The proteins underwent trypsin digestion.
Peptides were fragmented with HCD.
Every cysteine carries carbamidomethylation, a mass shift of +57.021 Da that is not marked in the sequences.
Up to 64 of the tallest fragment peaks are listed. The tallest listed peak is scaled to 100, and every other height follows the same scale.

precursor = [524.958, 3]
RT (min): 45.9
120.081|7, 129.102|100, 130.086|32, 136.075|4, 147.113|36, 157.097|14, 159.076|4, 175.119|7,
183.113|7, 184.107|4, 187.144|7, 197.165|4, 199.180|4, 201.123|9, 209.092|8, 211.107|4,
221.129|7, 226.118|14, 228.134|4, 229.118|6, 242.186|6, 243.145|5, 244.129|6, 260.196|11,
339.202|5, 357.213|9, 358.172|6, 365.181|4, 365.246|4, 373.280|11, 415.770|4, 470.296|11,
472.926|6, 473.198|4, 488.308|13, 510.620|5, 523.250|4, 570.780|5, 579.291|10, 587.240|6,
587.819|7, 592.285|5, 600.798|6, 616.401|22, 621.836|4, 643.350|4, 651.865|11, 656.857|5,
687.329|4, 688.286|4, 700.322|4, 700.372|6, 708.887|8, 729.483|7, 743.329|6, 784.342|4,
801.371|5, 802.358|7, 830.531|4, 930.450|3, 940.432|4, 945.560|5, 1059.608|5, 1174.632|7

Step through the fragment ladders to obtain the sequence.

Precursor neutral mass is 1571.852 Da (m/z 524.958, charge state 3+).

For the y series, read from the C-terminus and start from water plus a proton (19.018):
y1 147.113: +128.095 = K
y2 260.196: +113.083 = L/I
y3 373.280: +113.084 = L/I
y4 488.308: +115.028 = D
y5 616.401: +128.093 = K
y6 729.483: +113.082 = L/I
y7 830.531: +101.048 = T
y8 945.560: +115.029 = D
y9 1059.608: +114.048 = N
y10 1174.632: +115.024 = D
From the final y ion to the full peptide (MH+): 398.23 = a stretch of undetermined residues

For the b series, read from the N-terminus and start from a proton (1.007):
b(n) 157.097: +156.090 = a mass that would fit R, or G + V
b(n) 743.329: +586.232 = a stretch of undetermined residues

b 157.097 plus y 1174.632 differs from the neutral mass plus two protons by 242.14 = a mass that would fit E + L/I, or K + N

Together the steps give [156.090 Da][242.14 Da]DNDTLKDLLK, with each open stretch written as its mass. Each L may be isoleucine.

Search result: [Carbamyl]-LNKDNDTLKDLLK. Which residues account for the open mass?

156.090: [Carbamyl]-L, 156.090 by calculation
242.14: NK, 242.138 by calculation
The whole peptide comes to 1571.852 Da, against 1571.852 measured.

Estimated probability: 99%
Fragment annotation: 147.113 is y1, 260.196 is y2, 373.280 is y3, 187.144 is y3^2+, 488.308 is y4, 616.401 is y5, 729.483 is y6, 365.246 is y6^2+, 830.531 is y7, 415.770 is y7^2+, 945.560 is y8, 1059.608 is y9, 1174.632 is y10, 587.819 is y10^2+, 651.865 is y11^2+, 708.887 is y12^2+, 472.926 is y12^3+, 157.097 is b1, 743.329 is b6, 600.798 is b10^2+, 130.086 is y1-NH3, 242.186 is y2-H2O, 470.296 is y4-H2O, 643.350 is y11-NH3^2+, 700.372 is y12-NH3^2+, 940.432 is b8-NH3, 592.285 is b10-NH3^2+, 129.102 is a1, 243.145 is a2, 201.123 is int(DL-CO), 229.118 is int(DL), 244.129 is int(KD), 357.213 is int(LKD), 358.172 is int(NKD), 473.198 is int(KDND)